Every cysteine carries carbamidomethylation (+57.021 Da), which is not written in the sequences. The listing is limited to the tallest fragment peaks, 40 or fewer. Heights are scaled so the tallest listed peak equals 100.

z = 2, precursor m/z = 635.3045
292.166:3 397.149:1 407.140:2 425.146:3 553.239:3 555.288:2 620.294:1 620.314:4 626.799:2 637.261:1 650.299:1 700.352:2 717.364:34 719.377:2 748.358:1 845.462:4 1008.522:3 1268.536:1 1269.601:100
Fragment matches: 620.314 [y5], 717.364 [y6], 845.462 [y7], 1008.522 [y8], 555.288 [y9(2+)], 425.146 [b3], 553.239 [b4], 650.299 [b5], 700.352 [y6-NH3], 407.140 [b3-H2O], 397.149 [a3], 626.799 [parent-NH3(2+)], 1269.601 [parent]
Assignment: CTYKPPYQGR (confident, 99%)
Modified residues: only the fixed ones
Formula: C56H84N16O16S
Share of listed intensity explained: 95%
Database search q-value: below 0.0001
Order taken from the database: P6-R10

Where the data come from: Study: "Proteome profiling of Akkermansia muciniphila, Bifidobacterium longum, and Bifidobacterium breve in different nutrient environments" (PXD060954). The sample analysed here came from Akkermansia muciniphila ATCC BAA-835. Conditions of this sample: strain: ATCC BAA-835; treatment: monoculture; medium: BHI base medium; material: cell pellet; time: 24 h. The peptides come from proteins digested with trypsin. Data acquired on timsTOF Pro.